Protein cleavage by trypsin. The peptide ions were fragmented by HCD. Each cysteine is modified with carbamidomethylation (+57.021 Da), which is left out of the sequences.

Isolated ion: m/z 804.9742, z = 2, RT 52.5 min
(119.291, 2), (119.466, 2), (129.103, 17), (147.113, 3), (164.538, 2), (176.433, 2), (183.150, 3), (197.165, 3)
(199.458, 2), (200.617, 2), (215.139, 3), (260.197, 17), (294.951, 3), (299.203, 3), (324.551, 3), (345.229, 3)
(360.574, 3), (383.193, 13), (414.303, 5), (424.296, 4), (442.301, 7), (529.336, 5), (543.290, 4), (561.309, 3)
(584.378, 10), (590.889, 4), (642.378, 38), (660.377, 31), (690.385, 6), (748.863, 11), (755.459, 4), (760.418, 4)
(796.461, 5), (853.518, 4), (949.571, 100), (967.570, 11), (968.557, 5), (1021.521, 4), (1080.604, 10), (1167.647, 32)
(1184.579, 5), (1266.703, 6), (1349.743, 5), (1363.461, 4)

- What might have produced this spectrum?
  KTLVSMPPLPGLDLK (99%)

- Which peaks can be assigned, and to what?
  y1 = 147.113; y2 = 260.197; y6 = 642.378; y7 = 755.459; y9 = 949.571; y10 = 1080.604; y11 = 1167.647; y12 = 1266.703; b4 = 442.301; b5 = 529.336; b6 = 660.377; b9 = 967.570; b13 = 1349.743; y1-H2O = 129.103; b4-H2O = 424.296; prec-NH3^2 = 796.461; internal TL = 215.139; internal PGLD = 383.193